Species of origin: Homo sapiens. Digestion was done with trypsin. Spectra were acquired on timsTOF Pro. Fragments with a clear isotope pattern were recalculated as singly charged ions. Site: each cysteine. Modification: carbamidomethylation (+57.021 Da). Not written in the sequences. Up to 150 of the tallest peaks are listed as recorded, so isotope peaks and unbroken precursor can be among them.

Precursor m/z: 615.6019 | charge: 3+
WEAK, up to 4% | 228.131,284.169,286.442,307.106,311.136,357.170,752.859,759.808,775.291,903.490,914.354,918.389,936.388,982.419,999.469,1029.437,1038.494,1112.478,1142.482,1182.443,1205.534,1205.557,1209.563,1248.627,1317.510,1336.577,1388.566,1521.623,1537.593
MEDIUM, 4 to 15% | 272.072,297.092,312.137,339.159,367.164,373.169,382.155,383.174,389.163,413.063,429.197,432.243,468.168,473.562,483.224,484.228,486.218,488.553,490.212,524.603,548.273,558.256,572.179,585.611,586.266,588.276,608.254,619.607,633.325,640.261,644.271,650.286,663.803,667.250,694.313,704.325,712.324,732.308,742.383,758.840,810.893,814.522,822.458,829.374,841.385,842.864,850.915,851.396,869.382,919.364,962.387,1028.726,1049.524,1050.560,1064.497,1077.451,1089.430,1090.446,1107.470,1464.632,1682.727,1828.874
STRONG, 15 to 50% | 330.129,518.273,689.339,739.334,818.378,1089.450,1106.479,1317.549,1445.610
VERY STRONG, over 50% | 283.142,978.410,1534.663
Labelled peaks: y2 +HK at 284.169, y4 +SF at 518.273, y6 +GN at 689.339, y7 +E at 818.378, y8 +C at 978.410, y9 +Q at 1106.479, y10 +V at 1205.534, y12++ +EE at 732.308, y13 +A at 1534.663, b2 +YF at 311.136, b5 +AEE at 640.261, b6 +V at 739.334, y9-NH3 at 1089.450, y11-NH3 at 1317.549, y12-H2O at 1445.610, y13-H2O++ at 758.840, a2 at 283.142, internal AEE at 330.129, internal AEEV at 429.197, internal EEVQ at 486.218, y9-NH3 iso1 at 1090.446
Peptide matches:
#1 YFAEEVQCEGNSFHK (confidence 99%)
Calculated monoisotopic mass: 1843.7835 Da
Mass error: +0.2 ppm
Share of listed intensity explained: 54%
Bonds covered: 9 of 14
Neutral mass: 1843.784 Da
Cleavage: one end was not made by the enzyme